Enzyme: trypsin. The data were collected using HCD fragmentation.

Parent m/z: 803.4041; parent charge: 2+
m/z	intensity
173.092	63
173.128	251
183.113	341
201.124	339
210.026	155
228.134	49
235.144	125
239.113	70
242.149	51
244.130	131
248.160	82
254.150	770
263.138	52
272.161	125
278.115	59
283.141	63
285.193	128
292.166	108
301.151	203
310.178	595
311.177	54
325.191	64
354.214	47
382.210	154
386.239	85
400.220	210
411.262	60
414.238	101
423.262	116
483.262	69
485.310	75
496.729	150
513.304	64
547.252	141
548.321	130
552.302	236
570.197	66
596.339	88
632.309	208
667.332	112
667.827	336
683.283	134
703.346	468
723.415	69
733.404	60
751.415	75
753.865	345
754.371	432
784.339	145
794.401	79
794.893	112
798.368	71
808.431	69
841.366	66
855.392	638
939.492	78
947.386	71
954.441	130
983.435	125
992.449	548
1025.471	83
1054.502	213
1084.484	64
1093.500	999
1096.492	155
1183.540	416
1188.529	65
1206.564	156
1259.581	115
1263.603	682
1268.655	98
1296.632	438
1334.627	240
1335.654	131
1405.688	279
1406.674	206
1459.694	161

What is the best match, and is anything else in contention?
VTAAGITHGMDELYK - almost certain, 99%

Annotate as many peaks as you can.
173.09: internal TA
173.13: a2
183.11: b2-H2O
201.12: b2
239.11: internal TH
242.15: internal AGI
244.13: internal TAA
254.15: b3-H2O
272.16: b3
292.17: y2-H2O
301.15: internal TAAG
310.18: y2
325.19: b4-H2O
382.21: b5-H2O
400.22: b5
423.26: y3
485.31: a6
496.73: y8²⁺
513.30: b6
547.25: y9²⁺
552.30: y4
596.34: b7-H2O
632.31: y11²⁺
667.33: y5
667.83: y12²⁺
703.35: y13²⁺
723.42: a8
733.40: b8-H2O
751.42: b8
753.87: y14²⁺
754.37: y14²⁺ isotope
794.40: parent-H2O²⁺
794.89: parent-NH3²⁺
798.37: y6
808.43: b9
855.39: y7
992.45: y8
1054.50: b11
1093.50: y9
1183.54: b12
1206.56: y10
1263.60: y11
1296.63: b13
1334.63: y12
1405.69: y13
1459.69: b14

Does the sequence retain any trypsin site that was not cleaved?
It has none.

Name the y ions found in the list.
y2, y3, y4, y5, y6, y7, y8, y9, y10, y11, y12, y13 and y14.